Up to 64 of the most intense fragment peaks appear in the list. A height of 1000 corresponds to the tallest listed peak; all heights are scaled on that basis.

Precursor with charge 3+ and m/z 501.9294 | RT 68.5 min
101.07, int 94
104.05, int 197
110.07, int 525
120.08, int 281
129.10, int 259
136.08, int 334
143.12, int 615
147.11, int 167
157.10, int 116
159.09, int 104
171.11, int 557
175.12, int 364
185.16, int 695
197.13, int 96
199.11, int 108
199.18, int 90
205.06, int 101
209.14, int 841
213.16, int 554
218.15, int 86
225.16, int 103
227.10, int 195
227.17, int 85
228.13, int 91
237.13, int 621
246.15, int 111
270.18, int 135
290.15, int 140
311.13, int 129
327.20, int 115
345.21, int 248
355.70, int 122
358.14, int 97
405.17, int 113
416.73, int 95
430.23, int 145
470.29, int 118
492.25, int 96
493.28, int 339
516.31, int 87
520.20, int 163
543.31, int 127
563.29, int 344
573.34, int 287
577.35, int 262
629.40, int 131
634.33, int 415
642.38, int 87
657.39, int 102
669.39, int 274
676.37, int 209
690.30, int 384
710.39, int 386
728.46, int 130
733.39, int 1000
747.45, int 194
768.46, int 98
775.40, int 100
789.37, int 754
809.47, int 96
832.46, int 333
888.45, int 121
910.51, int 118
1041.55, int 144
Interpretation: HVPEMTVHGLLDR
ID confidence: firm
Monoisotopic mass: 1502.7664 Da; Error: -0.0 ppm; Explained intensity: 28%; Bonds covered: 9 of 12; Order taken from the database: H1-V2, P3-E4
Identified fragments:
101.07, int 94 (none)
104.05, int 197 (imm M)
110.07, int 525 (imm H)
120.08, int 281 (none)
129.10, int 259 (none)
136.08, int 334 (none)
143.12, int 615 (none)
147.11, int 167 (none)
157.10, int 116 (none)
159.09, int 104 (none)
171.11, int 557 (none)
175.12, int 364 (y1)
185.16, int 695 (none)
197.13, int 96 (none)
199.11, int 108 (none)
199.18, int 90 (none)
205.06, int 101 (none)
209.14, int 841 (a2)
213.16, int 554 (none)
218.15, int 86 (none)
225.16, int 103 (none)
227.10, int 195 (none)
227.17, int 85 (none)
228.13, int 91 (none)
237.13, int 621 (b2)
246.15, int 111 (none)
270.18, int 135 (none)
290.15, int 140 (y2)
311.13, int 129 (none)
327.20, int 115 (none)
345.21, int 248 (none)
355.70, int 122 (y6++)
358.14, int 97 (int(PEM))
405.17, int 113 (none)
416.73, int 95 (none)
430.23, int 145 (none)
470.29, int 118 (none)
492.25, int 96 (none)
493.28, int 339 (none)
516.31, int 87 (y4)
520.20, int 163 (none)
543.31, int 127 (none)
563.29, int 344 (none)
573.34, int 287 (y5)
577.35, int 262 (none)
629.40, int 131 (none)
634.33, int 415 (y11++)
642.38, int 87 (none)
657.39, int 102 (none)
669.39, int 274 (none)
676.37, int 209 (none)
690.30, int 384 (none)
710.39, int 386 (y6)
728.46, int 130 (none)
733.39, int 1000 (none)
747.45, int 194 (none)
768.46, int 98 (none)
775.40, int 100 (none)
789.37, int 754 (none)
809.47, int 96 (y7)
832.46, int 333 (none)
888.45, int 121 (none)
910.51, int 118 (y8)
1041.55, int 144 (y9)
Probably mixed in: GLVGIAM[Oxidation]PTK (2+), giving 147.11 -> y1 | 171.11 -> b2 | 270.18 -> b3 | 327.20 -> b4 | 345.21 -> y3 | 492.25 -> y4 | 563.29 -> y5 | 676.37 -> y6 | 733.39 -> y7 | 832.46 -> y8

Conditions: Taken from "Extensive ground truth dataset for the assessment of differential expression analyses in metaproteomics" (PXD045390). The protease here was trypsin. Note that the data were acquired on Orbitrap Exploris 480 with HCD fragmentation.